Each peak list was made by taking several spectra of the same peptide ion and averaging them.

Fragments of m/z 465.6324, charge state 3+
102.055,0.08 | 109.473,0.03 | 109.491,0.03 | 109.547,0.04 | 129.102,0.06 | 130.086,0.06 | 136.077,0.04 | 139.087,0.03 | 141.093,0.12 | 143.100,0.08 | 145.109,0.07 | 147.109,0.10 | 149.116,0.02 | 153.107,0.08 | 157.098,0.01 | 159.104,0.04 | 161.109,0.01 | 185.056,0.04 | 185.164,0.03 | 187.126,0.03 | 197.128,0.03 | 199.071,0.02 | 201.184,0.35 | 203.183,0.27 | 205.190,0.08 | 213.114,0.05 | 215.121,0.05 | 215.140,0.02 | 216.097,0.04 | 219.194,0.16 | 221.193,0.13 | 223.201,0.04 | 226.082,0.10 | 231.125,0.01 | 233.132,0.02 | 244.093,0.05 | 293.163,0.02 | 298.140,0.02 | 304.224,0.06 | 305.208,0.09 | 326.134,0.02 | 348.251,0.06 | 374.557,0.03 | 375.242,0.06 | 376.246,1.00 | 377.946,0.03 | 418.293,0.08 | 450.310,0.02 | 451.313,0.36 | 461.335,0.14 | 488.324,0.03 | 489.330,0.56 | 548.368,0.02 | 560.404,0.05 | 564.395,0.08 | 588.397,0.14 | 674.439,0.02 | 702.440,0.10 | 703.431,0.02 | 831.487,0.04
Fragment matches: 102.055 Imm-E, 216.097 int. NE-CO, 226.082 int. NE-H2O, 244.093 int. NE, 305.208 tag ion, 348.251 a1, 376.246 b1, 451.313 y1, 461.335 a2, 489.330 b2, 560.404 a3, 564.395 y2, 588.397 b3, 674.439 a4, 702.440 b4, 831.487 b5
Top hit: [iTRAQ8plex]-ALVNELK[iTRAQ8plex]
Match confidence: 99%
Modifications: an iTRAQ 8-plex tag on the N-terminus and an iTRAQ 8-plex tag on K7; Elemental formula: C49[13C]14H111N15[15N]2O17; Cleavages seen: 6 of 6

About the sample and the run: The sample was taken from Arabidopsis thaliana. Precursor fragmentation: HCD.